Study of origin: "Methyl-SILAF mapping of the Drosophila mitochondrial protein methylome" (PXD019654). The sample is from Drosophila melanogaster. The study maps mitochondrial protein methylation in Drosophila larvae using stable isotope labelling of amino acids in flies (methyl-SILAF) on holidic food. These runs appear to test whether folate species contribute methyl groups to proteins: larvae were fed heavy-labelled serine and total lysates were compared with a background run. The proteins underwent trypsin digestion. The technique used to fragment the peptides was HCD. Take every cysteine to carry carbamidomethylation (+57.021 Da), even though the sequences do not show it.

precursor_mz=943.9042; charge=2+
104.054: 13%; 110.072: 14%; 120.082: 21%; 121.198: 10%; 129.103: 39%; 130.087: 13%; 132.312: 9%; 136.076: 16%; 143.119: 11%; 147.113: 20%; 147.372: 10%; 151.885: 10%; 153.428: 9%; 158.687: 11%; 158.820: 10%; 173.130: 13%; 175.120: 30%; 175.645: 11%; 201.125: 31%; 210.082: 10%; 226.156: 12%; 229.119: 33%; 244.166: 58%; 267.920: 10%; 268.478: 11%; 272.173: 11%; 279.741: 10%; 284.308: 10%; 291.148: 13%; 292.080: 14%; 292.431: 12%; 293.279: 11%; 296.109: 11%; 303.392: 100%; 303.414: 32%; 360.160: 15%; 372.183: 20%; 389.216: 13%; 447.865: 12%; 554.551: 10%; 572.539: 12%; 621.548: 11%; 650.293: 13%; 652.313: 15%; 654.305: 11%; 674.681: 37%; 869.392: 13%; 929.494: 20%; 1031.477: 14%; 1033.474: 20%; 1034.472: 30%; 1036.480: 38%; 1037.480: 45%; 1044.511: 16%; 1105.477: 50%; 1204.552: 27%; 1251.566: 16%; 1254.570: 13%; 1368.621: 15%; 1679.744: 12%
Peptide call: DLMCYVCDNCAQLPK
Confidence in the match: 90%
PTMs: only the fixed ones
Theoretical neutral mass: 1885.7831 Da
Precursor error: +5.7 ppm
Explained intensity: 28%
Backbone bonds with an ion: 6 of 14
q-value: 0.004
Source protein: GH17475p (Dmel\CG7778, Q9VLN8)
Protein's organism: Drosophila melanogaster
Termini: one end was not made by the enzyme
Stretches of unproven order: D1-L2, C4-Y5, C7-L13
Fragment ions:
m/z 104.054: imm. M
m/z 129.103: y(1)-H2O
m/z 130.087: y(1)-NH3
m/z 136.076: imm. Y
m/z 147.113: y(1)
m/z 201.125: a(2)
m/z 226.156: y(2)-H2O
m/z 229.119: b(2)
m/z 244.166: y(2)
m/z 360.160: b(3)
m/z 1105.477: y(9)
m/z 1204.552: y(10)